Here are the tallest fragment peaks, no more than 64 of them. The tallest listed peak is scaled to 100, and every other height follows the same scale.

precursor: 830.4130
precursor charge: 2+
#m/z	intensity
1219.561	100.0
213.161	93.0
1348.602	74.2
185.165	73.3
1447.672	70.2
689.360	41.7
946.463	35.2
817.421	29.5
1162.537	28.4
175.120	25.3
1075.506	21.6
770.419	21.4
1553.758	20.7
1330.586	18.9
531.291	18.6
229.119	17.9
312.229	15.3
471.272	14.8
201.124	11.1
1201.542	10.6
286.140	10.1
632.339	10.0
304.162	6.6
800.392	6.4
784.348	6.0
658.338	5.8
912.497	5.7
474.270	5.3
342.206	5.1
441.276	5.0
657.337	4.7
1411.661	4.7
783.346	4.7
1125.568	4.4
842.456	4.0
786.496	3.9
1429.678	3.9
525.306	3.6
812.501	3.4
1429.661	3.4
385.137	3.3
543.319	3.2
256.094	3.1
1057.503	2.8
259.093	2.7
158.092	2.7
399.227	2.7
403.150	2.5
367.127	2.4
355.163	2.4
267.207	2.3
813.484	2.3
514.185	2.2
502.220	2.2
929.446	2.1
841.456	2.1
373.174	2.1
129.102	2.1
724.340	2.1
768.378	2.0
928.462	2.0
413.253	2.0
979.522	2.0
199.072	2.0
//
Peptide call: VIVEGSEEQGTGGLER
Posterior probability: 99%
Modified residues: none; Chemical formula: C68H114N20O28; Calculated mass: 1658.8111 Da; Backbone bonds with an ion: 13 of 15; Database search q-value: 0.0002; Protein: Succinyl-diaminopimelate desuccinylase (dapE5, A0ABY3ZD73); Location: 150-165
Fragment ions: y1-NH3 at 158.09 | y1 at 175.12 | a2 at 185.17 | internal-VE-CO at 201.12 | b2 at 213.16 | internal-VE at 229.12 | internal-EE at 259.09 | internal-VEG at 286.14 | y2 at 304.16 | b3 at 312.23 | internal-IVE at 342.21 | internal-VEGS at 373.17 | internal-IVEG at 399.23 | internal-EGSE at 403.15 | b4 at 441.28 | y4 at 474.27 | y5 at 531.29 | y6 at 632.34 | y7 at 689.36 | y14++ at 724.34 | y8-NH3 at 800.39 | y8 at 817.42 | y9 at 946.46 | y10-H2O at 1057.50 | y10 at 1075.51 | y11 at 1162.54 | y12-H2O at 1201.54 | y12 at 1219.56 | y13-H2O at 1330.59 | y13 at 1348.60 | y14-H2O at 1429.66 | y14 at 1447.67

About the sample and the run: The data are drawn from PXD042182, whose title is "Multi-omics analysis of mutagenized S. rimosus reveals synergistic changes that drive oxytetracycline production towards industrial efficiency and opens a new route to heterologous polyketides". Species: Streptomyces rimosus subsp. rimosus. Recorded for this sample: material: cells. Digestion was done with trypsin. Instrument | Q Exactive HF. Multiply charged fragments may be listed at their singly charged m/z, since the data were charge-deconvoluted.